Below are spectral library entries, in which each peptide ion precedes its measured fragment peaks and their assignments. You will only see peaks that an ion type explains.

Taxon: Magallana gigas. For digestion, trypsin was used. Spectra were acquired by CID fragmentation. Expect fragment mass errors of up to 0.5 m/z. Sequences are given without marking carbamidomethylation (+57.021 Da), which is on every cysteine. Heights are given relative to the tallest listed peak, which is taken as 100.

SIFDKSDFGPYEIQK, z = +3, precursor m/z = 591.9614
173.1 | 2 "a(2)"; 201.1 | 3 "b(2)"; 389.4 | 6 "y(6)^2+"; 418.0 | 5 "y(7)^2+"
647.4 | 5 "y(11)-H2O^2+"; 714.1 | 4 "y(12)^2+"; 777.5 | 3 "y(6)"; 778.6 | 3 "y(13)-H2O^2+"
787.7 | 100 "y(13)^2+"; 834.5 | 1 "y(7)"; 940.5 | 2 "b(8)"; 997.4 | 2 "b(9)"
P(correct): 0.99

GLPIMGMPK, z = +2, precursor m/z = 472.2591
387.3 | 100 "y(7)^2+"; 432.3 | 3 "y(4)"; 463.4 | 6 "precursor-H2O^2+"; 512.3 | 6 "b(5)"
700.3 | 2 "b(7)"; 773.4 | 11 "y(7)"
P(correct): 0.99

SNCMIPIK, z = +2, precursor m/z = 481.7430
147.1 | 4 "y(1)"; 202.1 | 13 "b(2)"; 357.3 | 100 "y(3)"; 358.3 | 16 "y(3) 13C"
362.2 | 10 "b(3)"; 381.4 | 16 "y(6)^2+"; 438.4 | 11 "y(7)^2+"; 470.4 | 14 "y(4)"
471.3 | 4 "y(4) 13C"; 473.0 | 48 "precursor-H2O^2+"; 493.1 | 7 "b(4)"; 578.3 | 4 "a(5)"
588.2 | 11 "b(5)-H2O"; 589.2 | 29 "b(5)-NH3"; 590.2 | 4 "b(5)-NH3 13C"; 601.4 | 26 "y(5)"
602.4 | 6 "y(5) 13C"; 606.3 | 54 "b(5)"; 607.2 | 15 "b(5) 13C"; 761.5 | 50 "y(6)"
762.5 | 20 "y(6) 13C"; 799.5 | 3 "b(7)-NH3"; 816.4 | 12 "b(7)"
P(correct): 0.99

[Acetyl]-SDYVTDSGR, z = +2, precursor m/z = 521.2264
217.1 | 12 "a(2)"; 245.2 | 10 "b(2)"; 399.3 | 12 "y(7)^2+"; 408.2 | 22 "b(3)"
434.2 | 23 "y(4)"; 479.2 | 9 "a(4)"; 507.2 | 77 "b(4)"; 508.1 | 12 "b(4) 13C"
512.3 | 100 "precursor-H2O^2+"; 535.2 | 83 "y(5)"; 608.2 | 24 "b(5)"; 634.3 | 34 "y(6)"
797.4 | 12 "y(7)"
P(correct): 0.99